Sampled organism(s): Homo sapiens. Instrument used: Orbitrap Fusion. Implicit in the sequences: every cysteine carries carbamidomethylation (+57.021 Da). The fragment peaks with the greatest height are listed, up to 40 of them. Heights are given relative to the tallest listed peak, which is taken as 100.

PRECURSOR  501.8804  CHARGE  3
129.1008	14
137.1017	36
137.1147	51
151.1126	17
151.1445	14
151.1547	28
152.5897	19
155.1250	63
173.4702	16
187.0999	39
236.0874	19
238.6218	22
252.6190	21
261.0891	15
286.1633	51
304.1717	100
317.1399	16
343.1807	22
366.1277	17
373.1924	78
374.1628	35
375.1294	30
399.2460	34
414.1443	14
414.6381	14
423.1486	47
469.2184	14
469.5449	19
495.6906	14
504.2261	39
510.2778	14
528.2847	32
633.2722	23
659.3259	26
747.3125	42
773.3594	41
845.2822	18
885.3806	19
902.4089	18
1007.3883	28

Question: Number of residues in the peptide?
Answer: Number of residues: 11.

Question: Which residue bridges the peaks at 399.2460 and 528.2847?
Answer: gap=129.0387; residue=glutamate (E); residue mass=129.0426

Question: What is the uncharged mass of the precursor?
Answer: Neutral mass = 3 × (m/z − 1.00728) = 1502.619 Da.

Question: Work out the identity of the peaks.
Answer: y1 (155.1250); y2 (286.1633); y3 (399.2460); y4 (528.2847); y5 (659.3259); y7 (902.4089); b2 (304.1717); b2^2 (152.5897); b3^2 (236.0874); b5^2 (366.1277); b6 (845.2822); b6^2 (423.1486); y1-H2O (137.1147); y4-H2O (510.2778); y7-NH3 (885.3806); b3-H3PO4 (373.1924); b3-H3PO4^2 (187.0999); b4-H3PO4 (504.2261); b4-H3PO4^2 (252.6190); b5-H3PO4 (633.2722); b5-H3PO4^2 (317.1399); b6-H3PO4 (747.3125); b6-H3PO4^2 (374.1628); b6-H2O^2 (414.1443); b6-NH3^2 (414.6381); b8-H3PO4 (1007.3883); p-H3PO4^3 (469.2184); internal ME (261.0891); internal MEN (375.1294); p-H3PO4^3 M+1 (469.5449)

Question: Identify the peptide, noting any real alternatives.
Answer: R[Label:13C(6)15N(4)]HS[Phospho]MENMELMK[Label:13C(6)15N(2)] (99%)

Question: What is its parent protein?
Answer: G-protein-signaling modulator 2 (GPSM2, P81274), residues 406 to 416.

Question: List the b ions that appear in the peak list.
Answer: b2, b3, b5 and b6.